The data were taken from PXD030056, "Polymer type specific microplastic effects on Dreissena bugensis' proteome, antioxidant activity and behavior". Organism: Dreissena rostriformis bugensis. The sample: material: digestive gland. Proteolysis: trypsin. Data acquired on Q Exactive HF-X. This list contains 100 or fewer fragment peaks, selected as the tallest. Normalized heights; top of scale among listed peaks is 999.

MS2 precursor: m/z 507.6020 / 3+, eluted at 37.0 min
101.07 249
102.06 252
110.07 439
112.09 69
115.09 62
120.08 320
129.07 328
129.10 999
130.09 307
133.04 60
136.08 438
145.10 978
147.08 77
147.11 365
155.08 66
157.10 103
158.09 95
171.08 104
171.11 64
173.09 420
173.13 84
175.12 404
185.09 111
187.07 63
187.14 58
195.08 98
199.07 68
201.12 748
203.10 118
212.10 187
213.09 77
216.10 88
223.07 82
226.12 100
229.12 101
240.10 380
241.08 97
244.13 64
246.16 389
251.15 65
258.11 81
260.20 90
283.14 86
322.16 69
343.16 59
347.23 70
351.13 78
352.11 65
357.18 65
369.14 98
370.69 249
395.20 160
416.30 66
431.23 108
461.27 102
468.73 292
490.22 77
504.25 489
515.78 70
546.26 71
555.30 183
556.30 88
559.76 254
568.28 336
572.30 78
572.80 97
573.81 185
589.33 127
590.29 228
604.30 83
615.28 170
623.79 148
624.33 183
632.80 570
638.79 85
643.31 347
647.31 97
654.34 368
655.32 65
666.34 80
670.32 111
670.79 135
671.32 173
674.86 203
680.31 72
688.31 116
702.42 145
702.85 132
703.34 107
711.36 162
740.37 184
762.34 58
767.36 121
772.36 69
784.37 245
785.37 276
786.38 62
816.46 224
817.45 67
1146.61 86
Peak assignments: 147.11 is y1; 260.20 is y2; 347.23 is y3; 461.27 is y4; 589.33 is y5; 702.42 is y6; 816.46 is y7; 1146.61 is y10; 573.81 is y10^2; 624.33 is y11^2; 674.86 is y12^2; 173.09 is b2; 129.10 is y1-H2O; 130.09 is y1-NH3; 572.30 is y5-NH3; 666.34 is y12-NH3^2; 155.08 is b2-H2O; 357.18 is b4-H2O; 688.31 is b7-NH3; 145.10 is a2; 101.07 is imm Q
Proposed sequence: TATTSDKNLQNSLK - near certain
Chemical formula: C62H109N19O25
Monoisotopic mass: 1519.7842 Da
Share of listed intensity explained: 28%
Source protein: Transcription factor BTF3 (DPMN_192604, A0A9D3Y508)